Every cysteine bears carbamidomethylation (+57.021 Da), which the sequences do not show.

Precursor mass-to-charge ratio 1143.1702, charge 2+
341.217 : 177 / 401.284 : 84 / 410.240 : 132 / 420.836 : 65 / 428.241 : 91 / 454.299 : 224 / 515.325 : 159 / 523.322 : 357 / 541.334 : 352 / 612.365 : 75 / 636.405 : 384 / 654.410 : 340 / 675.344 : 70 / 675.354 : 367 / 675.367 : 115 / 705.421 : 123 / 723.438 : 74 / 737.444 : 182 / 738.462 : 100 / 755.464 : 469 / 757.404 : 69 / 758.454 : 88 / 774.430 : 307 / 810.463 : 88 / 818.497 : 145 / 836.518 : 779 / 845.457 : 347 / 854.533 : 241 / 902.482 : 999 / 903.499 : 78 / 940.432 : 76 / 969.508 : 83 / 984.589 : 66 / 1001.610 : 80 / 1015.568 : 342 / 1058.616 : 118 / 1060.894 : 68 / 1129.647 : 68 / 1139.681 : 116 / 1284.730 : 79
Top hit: NLLLSLTVFGVILGAVCGGLLR
Assignment confidence: 99%
Could also be: none
Modifications: only the fixed ones; Chemical formula: C105H181N27O27S; Mass error: -3.6 ppm; Matched intensity: 78%; Bonds covered: 15 of 21; Neutral mass: 2284.326 Da; Stretches of unproven order: N1-L3, V11-I12, L20-R22
Explained peaks:
902.482  y9
836.518  b8-H2O
755.464  b7
636.405  b6-H2O
523.322  b5-H2O
541.334  b5
845.457  y8
1015.568  y10
654.410  b6
774.430  y7
854.533  b8
454.299  b4
737.444  b7-H2O
341.217  b3
515.325  y5
1058.616  b10
1139.681  b11-H2O
675.367  y6
401.284  y3
1001.610  b9
1284.730  y13
757.404  y7-NH3
984.589  b9-NH3

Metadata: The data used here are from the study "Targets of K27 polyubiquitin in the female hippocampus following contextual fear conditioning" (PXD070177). The analysed material came from Rattus norvegicus. The study identifies proteins modified by K27-linked polyubiquitin in the dorsal hippocampus CA1 region of female rats after contextual fear conditioning, compared with naive animals. K27 polyubiquitinated proteins were immunoprecipitated and analysed by LC-MS/MS, with each sample run in duplicate. Sample details: strain: Sprague-Dawley; material: dorsal hippocampus CA1; extract: K27 polyubiquitin immunoprecipitation; sex: female. The protein sample was treated with trypsin for digestion. Acquisition was done on Bruker Daltonics timsTOF series.